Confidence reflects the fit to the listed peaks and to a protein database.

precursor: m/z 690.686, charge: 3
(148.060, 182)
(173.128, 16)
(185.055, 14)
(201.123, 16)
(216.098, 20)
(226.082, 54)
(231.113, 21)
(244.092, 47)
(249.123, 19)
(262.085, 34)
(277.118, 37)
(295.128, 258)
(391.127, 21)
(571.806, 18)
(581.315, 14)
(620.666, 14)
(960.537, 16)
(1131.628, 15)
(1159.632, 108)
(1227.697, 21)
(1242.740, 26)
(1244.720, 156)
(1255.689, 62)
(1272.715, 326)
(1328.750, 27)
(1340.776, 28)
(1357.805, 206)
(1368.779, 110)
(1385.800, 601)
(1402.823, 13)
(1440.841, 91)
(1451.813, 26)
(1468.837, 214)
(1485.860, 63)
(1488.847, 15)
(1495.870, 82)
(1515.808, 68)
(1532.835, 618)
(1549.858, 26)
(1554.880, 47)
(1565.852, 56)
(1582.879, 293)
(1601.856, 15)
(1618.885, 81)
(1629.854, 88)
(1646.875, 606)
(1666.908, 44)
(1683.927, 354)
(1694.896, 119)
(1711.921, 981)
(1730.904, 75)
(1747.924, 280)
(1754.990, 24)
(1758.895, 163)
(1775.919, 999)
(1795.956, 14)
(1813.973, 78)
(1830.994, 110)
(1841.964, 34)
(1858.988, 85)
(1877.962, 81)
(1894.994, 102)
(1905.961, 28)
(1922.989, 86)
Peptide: KGLYRRGEAQLLM[+15.9949]NEFE (near certain, 99%)
Mods: oxidation on M13 | Share of listed intensity explained: 81% | Backbone bonds with an ion: 8 of 16 | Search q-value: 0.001 | Protein: Peptidyl-prolyl cis-trans isomerase FKBP5 (FKBP5, Q13451) | Observed mass: 2069.036 Da
Assignments:
(148.060, 182) <y1>
(173.128, 16) <?>
(185.055, 14) <?>
(201.123, 16) <?>
(216.098, 20) <int. NE-CO>
(226.082, 54) <int. NE-H2O>
(231.113, 21) <?>
(244.092, 47) <int. NE>
(249.123, 19) <?>
(262.085, 34) <int. M[+15.9949]N>
(277.118, 37) <y2-H2O>
(295.128, 258) <y2>
(391.127, 21) <int. M[+15.9949]NE>
(571.806, 18) <b10-NH3²⁺>
(581.315, 14) <?>
(620.666, 14) <?>
(960.537, 16) <b8>
(1131.628, 15) <?>
(1159.632, 108) <b10>
(1227.697, 21) <?>
(1242.740, 26) <?>
(1244.720, 156) <a11>
(1255.689, 62) <b11-NH3>
(1272.715, 326) <b11>
(1328.750, 27) <?>
(1340.776, 28) <?>
(1357.805, 206) <a12>
(1368.779, 110) <b12-NH3>
(1385.800, 601) <b12>
(1402.823, 13) <?>
(1440.841, 91) <?>
(1451.813, 26) <?>
(1468.837, 214) <b13-CH4SO>
(1485.860, 63) <?>
(1488.847, 15) <?>
(1495.870, 82) <?>
(1515.808, 68) <b13-NH3>
(1532.835, 618) <b13>
(1549.858, 26) <?>
(1554.880, 47) <?>
(1565.852, 56) <?>
(1582.879, 293) <b14-CH4SO>
(1601.856, 15) <?>
(1618.885, 81) <a14>
(1629.854, 88) <b14-NH3>
(1646.875, 606) <b14>
(1666.908, 44) <?>
(1683.927, 354) <?>
(1694.896, 119) <?>
(1711.921, 981) <b15-CH4SO>
(1730.904, 75) <?>
(1747.924, 280) <a15>
(1754.990, 24) <?>
(1758.895, 163) <b15-NH3>
(1775.919, 999) <b15>
(1795.956, 14) <?>
(1813.973, 78) <?>
(1830.994, 110) <?>
(1841.964, 34) <?>
(1858.988, 85) <b16-CH4SO>
(1877.962, 81) <?>
(1894.994, 102) <a16>
(1905.961, 28) <b16-NH3>
(1922.989, 86) <b16>

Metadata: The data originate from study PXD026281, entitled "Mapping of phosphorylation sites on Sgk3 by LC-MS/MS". Sample: Homo sapiens. The study maps phosphorylation sites on recombinant human Sgk3 kinase purified from two expression hosts, insect Sf9 cells and human HEK 293T cells, to check stimulation loop, turn motif and hydrophobic motif phosphorylation. Each purified protein was digested with GluC and analysed by LC-MS/MS. The sample: strain: HEK 293T cells (expression host); material: purified recombinant Sgk3 protein; extract: GluC digest. Digestion protease: Glu-C. Measured on Q Exactive. Fragment m/z values are singly charged equivalents where a charge could be assigned, and as recorded otherwise.